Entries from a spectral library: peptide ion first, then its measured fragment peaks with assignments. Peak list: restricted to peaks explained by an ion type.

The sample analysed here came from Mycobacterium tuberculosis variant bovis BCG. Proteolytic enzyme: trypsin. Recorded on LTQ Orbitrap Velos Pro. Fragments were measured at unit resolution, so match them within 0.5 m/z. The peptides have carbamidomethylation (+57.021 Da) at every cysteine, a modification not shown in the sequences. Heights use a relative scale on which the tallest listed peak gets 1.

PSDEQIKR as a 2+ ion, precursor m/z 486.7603
157.13, int 0.14 "a2+ or y1-H2O+"
175.08, int 0.34 "y1+"
185.03, int 0.13 "b2+"
282.05, int 0.11 "b3-H2O+"
300.10, int 0.37 "b3+"
303.22, int 0.18 "y2+"
337.27, int 0.16 "y5++"
394.68, int 0.31 "y6++"
416.26, int 0.27 "y3+"
438.26, int 0.86 "y7++"
477.53, int 1.00 "parent-H2O++"
544.33, int 0.46 "y4+"
545.36, int 0.15 "y4+ isotope"
557.24, int 0.16 "b5+"
670.42, int 0.25 "b6+"
673.43, int 0.69 "y5+"
674.44, int 0.15 "y5+ isotope"
788.38, int 0.76 "y6+"
789.41, int 0.33 "y6+ isotope"
798.34, int 0.22 "b7+"
799.29, int 0.12 "b7+ isotope"
875.48, int 0.67 "y7+"
Reliability: very strong

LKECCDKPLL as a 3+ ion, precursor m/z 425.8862
132.03, int 0.04 "y1+"
214.15, int 0.02 "a2+"
242.22, int 0.03 "b2+"
372.97, int 0.11 "y6++"
470.29, int 0.02 "y4+"
516.30, int 0.04 "b8++"
517.66, int 0.03 "y8++"
531.43, int 0.04 "b4+"
563.94, int 0.09 "b9-H2O++"
572.95, int 1.00 "b9++"
581.91, int 0.34 "y9++"
585.35, int 0.04 "y5+"
586.48, int 0.02 "y5+ isotope"
Reliability: very strong

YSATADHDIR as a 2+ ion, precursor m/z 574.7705
175.10, int 0.06 "y1+"
233.10, int 0.06 "b2-H2O+"
288.20, int 0.93 "y2+"
304.15, int 0.06 "b3-H2O+"
405.26, int 0.05 "b4-H2O+"
414.46, int 0.09 "y7++"
440.76, int 0.10 "y8-H2O++"
449.85, int 0.23 "y8++"
484.35, int 0.07 "y9-H2O++"
493.37, int 0.20 "y9++"
540.33, int 0.20 "y4+"
541.51, int 0.07 "y4+ isotope"
565.63, int 0.62 "parent-H2O++"
655.34, int 0.18 "y5+"
726.39, int 0.23 "y6+"
727.46, int 0.07 "y6+ isotope"
827.50, int 0.17 "y7+"
828.39, int 0.08 "y7+ isotope"
843.37, int 0.13 "b8-H2O+"
861.38, int 1.00 "b8+"
862.37, int 0.33 "b8+ isotope"
898.46, int 0.13 "y8+"
Reliability: very strong